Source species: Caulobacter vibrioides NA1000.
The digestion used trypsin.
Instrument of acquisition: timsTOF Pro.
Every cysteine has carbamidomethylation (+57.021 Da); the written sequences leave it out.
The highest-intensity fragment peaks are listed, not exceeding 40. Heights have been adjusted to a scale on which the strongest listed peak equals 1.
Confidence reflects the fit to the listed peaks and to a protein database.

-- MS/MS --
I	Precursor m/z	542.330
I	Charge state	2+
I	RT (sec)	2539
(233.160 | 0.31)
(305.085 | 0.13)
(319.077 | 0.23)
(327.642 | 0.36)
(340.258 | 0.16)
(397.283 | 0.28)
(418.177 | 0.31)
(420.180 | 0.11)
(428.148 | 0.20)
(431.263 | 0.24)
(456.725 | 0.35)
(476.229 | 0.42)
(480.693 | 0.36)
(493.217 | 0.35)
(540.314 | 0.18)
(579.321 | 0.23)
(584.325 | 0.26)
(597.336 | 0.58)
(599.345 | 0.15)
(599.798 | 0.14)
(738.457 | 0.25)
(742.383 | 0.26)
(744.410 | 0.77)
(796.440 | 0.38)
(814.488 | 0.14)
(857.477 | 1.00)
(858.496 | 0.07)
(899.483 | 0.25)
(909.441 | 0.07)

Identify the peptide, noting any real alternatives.
LILFGPPAAGK, 0.99

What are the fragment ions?
b(3)+ = 340.258; internal ILFG = 431.263; y(6)+ = 540.314; y(7)+ = 597.336; b(7)+ = 738.457; y(8)+ = 744.410; y(9)+ = 857.477

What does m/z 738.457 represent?
Identity of m/z 738.457: b(7)+ - the first 7 residues (LILFGPP), charge 1+.

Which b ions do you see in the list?
b3 and b7.

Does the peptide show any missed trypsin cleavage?
The peptide contains none.